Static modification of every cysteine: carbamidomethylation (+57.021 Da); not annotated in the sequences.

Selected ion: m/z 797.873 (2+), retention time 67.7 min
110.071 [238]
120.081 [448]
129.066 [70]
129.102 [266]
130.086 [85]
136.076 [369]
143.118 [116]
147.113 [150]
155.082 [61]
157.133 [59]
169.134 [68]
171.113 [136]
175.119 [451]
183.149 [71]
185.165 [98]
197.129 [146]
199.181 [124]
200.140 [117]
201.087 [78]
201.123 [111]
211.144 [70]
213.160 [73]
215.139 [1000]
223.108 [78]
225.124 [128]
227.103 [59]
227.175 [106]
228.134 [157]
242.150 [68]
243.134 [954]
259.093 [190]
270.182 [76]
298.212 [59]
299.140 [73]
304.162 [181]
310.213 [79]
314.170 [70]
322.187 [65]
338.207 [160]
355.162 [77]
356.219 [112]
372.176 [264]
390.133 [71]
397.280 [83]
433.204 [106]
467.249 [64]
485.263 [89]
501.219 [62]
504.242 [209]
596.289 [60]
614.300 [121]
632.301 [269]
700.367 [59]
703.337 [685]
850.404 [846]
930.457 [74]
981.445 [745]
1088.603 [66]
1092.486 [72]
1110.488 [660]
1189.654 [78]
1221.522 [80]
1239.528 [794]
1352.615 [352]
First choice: EIIEEMFAQAEER
Assignment confidence: high, 99%
Modified residues: none; Elemental formula: C68H107N17O25S; Theoretical neutral mass: 1593.7345 Da; Bonds covered: 11 of 12; From protein: Probable nitronate monooxygenase (fabK, A0A857DJP4); Location: 293-305; Protein's organism: Dehalobacter restrictus; Order not fixed by the main ion series: E1-I2
Fragment assignments: 175.119 [y1]; 304.162 [y2]; 433.204 [y3]; 504.242 [y4]; 632.301 [y5]; 703.337 [y6]; 850.404 [y7]; 981.445 [y8]; 1110.488 [y9]; 1239.528 [y10]; 1352.615 [y11]; 243.134 [b2]; 356.219 [b3]; 485.263 [b4]; 614.300 [b5]; 1092.486 [y9-H2O]; 1221.522 [y10-H2O]; 225.124 [b2-H2O]; 338.207 [b3-H2O]; 467.249 [b4-H2O]; 596.289 [b5-H2O]; 215.139 [a2]; 199.181 [int. II-CO]; 201.087 [int. AE]; 227.175 [int. II]; 259.093 [int. EE]; 372.176 [int. IEE]; 390.133 [int. EEM]; 120.081 [Imm-F]

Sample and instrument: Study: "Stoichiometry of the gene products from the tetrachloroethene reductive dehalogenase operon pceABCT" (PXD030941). Sampled organism(s): Dehalobacter restrictus. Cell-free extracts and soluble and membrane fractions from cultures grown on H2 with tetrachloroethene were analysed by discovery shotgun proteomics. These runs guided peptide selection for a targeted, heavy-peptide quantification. Peptides were generated by digestion with trypsin. Instrument used: Orbitrap Exploris 480. Fragmentation used: HCD.